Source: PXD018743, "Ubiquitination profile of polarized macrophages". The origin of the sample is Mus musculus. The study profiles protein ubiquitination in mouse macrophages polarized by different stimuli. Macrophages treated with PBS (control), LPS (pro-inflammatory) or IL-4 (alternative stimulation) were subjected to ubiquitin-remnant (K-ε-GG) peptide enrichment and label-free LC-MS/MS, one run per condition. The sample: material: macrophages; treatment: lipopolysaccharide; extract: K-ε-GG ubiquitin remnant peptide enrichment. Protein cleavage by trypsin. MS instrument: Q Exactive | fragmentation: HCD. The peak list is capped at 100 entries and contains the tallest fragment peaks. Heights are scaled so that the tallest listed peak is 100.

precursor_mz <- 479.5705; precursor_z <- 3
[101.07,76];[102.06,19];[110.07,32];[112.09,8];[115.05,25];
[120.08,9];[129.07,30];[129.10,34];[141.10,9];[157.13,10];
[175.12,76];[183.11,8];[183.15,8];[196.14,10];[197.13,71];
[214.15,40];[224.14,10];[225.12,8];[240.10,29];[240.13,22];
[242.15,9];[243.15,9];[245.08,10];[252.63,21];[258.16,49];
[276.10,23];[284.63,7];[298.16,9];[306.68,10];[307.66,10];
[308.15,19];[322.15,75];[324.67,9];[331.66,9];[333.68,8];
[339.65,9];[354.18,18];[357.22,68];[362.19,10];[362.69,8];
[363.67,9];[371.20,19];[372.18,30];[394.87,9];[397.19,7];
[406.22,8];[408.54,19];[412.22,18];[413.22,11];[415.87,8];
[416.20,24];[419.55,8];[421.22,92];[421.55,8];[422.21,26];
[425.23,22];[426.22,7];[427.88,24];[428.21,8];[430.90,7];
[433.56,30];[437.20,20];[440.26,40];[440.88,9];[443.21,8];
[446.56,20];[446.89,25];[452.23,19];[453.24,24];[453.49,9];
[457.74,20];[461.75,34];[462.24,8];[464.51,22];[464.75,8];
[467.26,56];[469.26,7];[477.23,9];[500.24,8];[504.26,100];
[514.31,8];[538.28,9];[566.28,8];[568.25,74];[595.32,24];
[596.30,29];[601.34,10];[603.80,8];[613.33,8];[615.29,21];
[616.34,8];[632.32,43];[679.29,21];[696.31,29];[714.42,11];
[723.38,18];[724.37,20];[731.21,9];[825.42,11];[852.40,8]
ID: QLK[+114.0429]EQQM[+15.9949]VM[+15.9949]R [0.99]
Calculated mass: 1435.6912 Da
Share of listed intensity explained: 49%
Bonds covered: 7 of 9
Order not shown by the fragments: Q1-L2, K3-E4
Peak labels: 101.07: a1 | 102.06: imm. E | 112.09: imm. R-NH3 | 175.12: y1 | 214.15: a2 | 224.14: b2-H2O | 225.12: b2-NH3 | 242.15: b2 | 252.63: y4-CH4SO^2+ | 258.16: y2-CH4SO | 284.63: y4^2+ | 298.16: b4-H2O^2+ | 322.15: y2 | 357.22: y3-CH4SO | 362.19: b5-H2O^2+ | 362.69: b5-NH3^2+ | 371.20: b5^2+ | 421.22: y3 | 426.22: b6-H2O^2+ | 467.26: b3-NH3 | 500.24: int K[+114.0429]EQ | 504.26: y4-CH4SO | 568.25: y4 | 595.32: b4-H2O | 596.30: b4-NH3 | 613.33: b4 | 632.32: y5-CH4SO | 679.29: y5-NH3 | 696.31: y5 | 723.38: b5-H2O | 724.37: b5-NH3